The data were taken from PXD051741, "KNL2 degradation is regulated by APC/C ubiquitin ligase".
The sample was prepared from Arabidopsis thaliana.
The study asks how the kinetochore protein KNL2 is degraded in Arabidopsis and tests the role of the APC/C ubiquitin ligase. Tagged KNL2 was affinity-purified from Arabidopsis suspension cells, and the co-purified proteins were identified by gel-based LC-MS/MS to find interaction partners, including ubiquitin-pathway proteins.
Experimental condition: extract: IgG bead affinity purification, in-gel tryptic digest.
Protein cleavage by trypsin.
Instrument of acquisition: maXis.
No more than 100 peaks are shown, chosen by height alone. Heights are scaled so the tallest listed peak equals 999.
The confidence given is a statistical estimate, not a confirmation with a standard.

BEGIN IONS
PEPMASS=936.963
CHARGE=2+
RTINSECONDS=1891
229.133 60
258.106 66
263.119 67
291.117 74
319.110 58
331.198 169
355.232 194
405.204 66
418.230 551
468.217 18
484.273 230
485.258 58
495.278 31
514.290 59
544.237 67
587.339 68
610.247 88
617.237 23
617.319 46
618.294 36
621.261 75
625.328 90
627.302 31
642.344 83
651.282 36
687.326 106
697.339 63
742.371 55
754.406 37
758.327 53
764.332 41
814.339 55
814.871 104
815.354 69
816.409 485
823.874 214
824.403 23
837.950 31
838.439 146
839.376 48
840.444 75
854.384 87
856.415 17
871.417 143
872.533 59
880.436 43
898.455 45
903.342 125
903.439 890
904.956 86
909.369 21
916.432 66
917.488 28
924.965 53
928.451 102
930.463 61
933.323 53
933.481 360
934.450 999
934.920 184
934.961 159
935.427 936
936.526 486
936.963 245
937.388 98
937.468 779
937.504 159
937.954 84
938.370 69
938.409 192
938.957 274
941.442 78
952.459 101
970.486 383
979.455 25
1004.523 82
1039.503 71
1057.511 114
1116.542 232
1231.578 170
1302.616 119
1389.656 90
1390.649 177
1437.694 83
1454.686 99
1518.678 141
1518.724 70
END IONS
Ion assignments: QE internal 258.106, y3 331.198, b3 355.232, y4 418.230, b4 484.273, b6-NH3 625.328, b6 642.344, y16-H2O²⁺ 814.871, y16-NH3²⁺ 815.354, y8 816.409, y16²⁺ 823.874, b8-NH3 854.384, b8 871.417, y17²⁺ 880.436, y9 903.439, p-NH3²⁺ 928.451, p²⁺ 936.963, b9-H2O 952.459, b9 970.486, b10-H2O 1039.503, b10 1057.511, y11 1116.542, y12 1231.578, y13 1302.616, y14 1389.656, b14-H2O 1437.694, y15 1518.678
Sequences that fit:
1) ILQESADNVSPDSVSPSK 99%
PTMs: none | Formula: C78H129N21O32 | Explained intensity: 41% | Bonds covered: 12 of 17 | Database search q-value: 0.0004 | Observed mass: 1871.911 Da | Peptide ends: one end was not made by the enzyme | Residues whose order the peaks leave open: P11-V14, P16-K18